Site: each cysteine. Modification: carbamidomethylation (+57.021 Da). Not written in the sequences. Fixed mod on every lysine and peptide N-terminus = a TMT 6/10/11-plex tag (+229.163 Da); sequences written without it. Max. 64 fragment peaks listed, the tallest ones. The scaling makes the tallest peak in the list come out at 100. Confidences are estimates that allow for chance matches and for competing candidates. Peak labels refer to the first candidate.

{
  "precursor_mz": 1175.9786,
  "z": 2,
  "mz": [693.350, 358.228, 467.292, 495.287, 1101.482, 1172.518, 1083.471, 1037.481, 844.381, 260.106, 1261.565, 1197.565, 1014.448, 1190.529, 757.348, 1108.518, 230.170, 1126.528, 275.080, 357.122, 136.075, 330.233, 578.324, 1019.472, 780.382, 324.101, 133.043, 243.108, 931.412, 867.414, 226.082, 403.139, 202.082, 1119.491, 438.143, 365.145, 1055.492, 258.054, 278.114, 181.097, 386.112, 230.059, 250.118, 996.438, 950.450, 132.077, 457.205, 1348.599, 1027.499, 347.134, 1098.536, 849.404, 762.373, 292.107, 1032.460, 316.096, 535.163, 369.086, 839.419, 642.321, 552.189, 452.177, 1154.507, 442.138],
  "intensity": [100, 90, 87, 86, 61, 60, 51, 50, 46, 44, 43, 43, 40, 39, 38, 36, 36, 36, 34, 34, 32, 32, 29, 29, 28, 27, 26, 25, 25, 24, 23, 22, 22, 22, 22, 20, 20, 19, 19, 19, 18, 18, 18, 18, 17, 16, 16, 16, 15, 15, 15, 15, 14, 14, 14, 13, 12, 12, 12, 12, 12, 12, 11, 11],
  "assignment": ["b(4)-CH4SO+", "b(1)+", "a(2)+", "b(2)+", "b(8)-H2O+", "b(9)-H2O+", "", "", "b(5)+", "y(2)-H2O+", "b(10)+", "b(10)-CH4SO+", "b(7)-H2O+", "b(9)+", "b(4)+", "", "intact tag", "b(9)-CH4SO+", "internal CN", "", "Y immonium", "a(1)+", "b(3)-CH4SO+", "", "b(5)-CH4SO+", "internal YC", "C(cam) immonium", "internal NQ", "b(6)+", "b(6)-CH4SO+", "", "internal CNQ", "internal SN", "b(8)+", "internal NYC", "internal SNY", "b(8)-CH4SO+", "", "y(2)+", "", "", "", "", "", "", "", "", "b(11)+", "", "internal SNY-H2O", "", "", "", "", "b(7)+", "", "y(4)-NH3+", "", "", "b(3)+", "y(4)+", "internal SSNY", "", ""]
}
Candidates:
  QHM[Oxidation]DSSTSAASSSNYCNQM: 99%
Modifications: oxidation on M3 | Chemical formula: C88[13C]4H144N27[15N]O38S3 | Precursor error: -1.6 ppm | Matched intensity: 73% | Backbone bonds with an ion: 13 of 18 | From protein: Ribonuclease pancreatic (RNASE1, P61823) | Location: 37-55 | Observed mass: 2349.943 Da

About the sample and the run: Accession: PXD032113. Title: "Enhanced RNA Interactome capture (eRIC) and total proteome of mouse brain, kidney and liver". Sampled organism(s): Mus musculus. Enzyme used for proteolysis: trypsin. The mass spectrometer used for acquisition was Orbitrap Fusion Lumos.